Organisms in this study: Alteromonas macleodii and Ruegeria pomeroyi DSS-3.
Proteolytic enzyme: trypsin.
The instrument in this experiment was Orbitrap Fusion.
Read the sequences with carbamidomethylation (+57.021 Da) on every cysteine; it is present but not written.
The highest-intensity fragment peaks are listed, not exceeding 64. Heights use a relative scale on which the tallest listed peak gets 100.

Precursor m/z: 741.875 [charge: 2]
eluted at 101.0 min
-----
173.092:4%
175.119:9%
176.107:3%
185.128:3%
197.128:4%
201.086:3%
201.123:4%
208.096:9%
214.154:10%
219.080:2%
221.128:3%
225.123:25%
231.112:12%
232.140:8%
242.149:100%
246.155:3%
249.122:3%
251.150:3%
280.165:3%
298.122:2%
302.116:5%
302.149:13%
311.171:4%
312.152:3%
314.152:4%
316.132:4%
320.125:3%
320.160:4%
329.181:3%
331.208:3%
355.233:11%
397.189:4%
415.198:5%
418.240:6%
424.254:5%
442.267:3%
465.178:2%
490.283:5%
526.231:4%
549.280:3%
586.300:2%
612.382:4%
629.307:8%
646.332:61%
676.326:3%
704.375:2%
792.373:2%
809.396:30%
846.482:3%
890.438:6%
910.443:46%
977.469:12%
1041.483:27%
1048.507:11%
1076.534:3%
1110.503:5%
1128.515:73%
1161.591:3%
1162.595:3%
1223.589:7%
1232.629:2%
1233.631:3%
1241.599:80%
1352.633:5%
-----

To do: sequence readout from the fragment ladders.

The precursor m/z of 741.875 at charge 2+ translates to a neutral mass of 1481.735 Da.

y ladder, starting at 19.018 for water plus a proton, read from the C-terminus:
y1 175.119: +156.101 = R
y2 232.140: +57.021 = G
y3 331.208: +99.068 = V
y4 418.240: +87.032 = S
y5 549.280: +131.040 = M
y6 646.332: +97.052 = P
y7 809.396: +163.064 = Y
y8 910.443: +101.047 = T
y9 1041.483: +131.040 = M
y10 1128.515: +87.032 = S
y11 1241.599: +113.084 = L/I
Last y ion to MH+: 241.14 = perhaps L/I + Q (order unknown)

For the b series, read from the N-terminus and start from a proton (1.007):
b2 242.149: +241.142 = perhaps L/I + Q (order unknown)
b3 355.233: +113.084 = L/I
b4 442.267: +87.034 = S

That gives (241.142 Da)LSMTYPMSVGR; these steps do not settle the rest. Each L may be isoleucine.

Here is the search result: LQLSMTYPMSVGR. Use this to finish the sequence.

LQ accounts for the 241.142 gap (calc. 241.143).
Peptide mass: 1481.737 Da (calculated).

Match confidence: confident, 99%
Assigned peaks: y(1) at 175.12; y(2) at 232.14; y(3) at 331.21; y(4) at 418.24; y(5) at 549.28; y(6) at 646.33; y(7) at 809.40; y(8) at 910.44; y(9) at 1041.48; y(10) at 1128.52; y(11) at 1241.60; b(2) at 242.15; b(3) at 355.23; b(4) at 442.27; y(6)-NH3 at 629.31; y(7)-NH3 at 792.37; y(10)-H2O at 1110.50; y(11)-H2O at 1223.59; y(12)-NH3 at 1352.63; y(12)-H2O^2 at 676.33; b(2)-NH3 at 225.12; b(4)-H2O at 424.25; a(2) at 214.15; int. LS at 201.12; int. SM at 219.08; int. PMS-H2O at 298.12; int. SMT-H2O at 302.12; int. QLS-H2O at 311.17; int. PMS at 316.13; int. SMT at 320.13; int. QLS at 329.18; int. PMSV at 415.20
Looks chimeric with: FTALASGEVDMLAR (2+), giving y(2) at 246.16; b(2) at 249.12; b(3) at 320.16; y(4) at 490.28; y(6) at 704.38; y(8) at 890.44; y(9) at 977.47; y(10) at 1048.51; y(11) at 1161.59; y(12) at 1232.63